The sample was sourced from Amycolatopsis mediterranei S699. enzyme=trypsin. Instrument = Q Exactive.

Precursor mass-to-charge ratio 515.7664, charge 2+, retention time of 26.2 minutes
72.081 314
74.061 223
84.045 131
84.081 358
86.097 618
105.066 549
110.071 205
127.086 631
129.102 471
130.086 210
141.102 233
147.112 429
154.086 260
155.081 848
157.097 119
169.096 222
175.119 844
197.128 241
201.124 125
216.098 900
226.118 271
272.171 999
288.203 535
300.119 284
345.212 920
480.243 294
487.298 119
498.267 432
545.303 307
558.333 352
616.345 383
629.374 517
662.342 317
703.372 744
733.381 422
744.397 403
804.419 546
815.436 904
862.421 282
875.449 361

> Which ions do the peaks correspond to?
84.045: imm. Q-NH3; 86.097: imm. L/I; 175.119: y1; 216.098: b2; 288.203: y2; 487.298: y4; 558.333: y5; 629.374: y6; 744.397: y7; 815.436: y8

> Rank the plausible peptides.
SQADAAAQLR, probability 0.99

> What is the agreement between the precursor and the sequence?
The theoretical value, m/z 515.7674, yields a relative error of -2.0 ppm.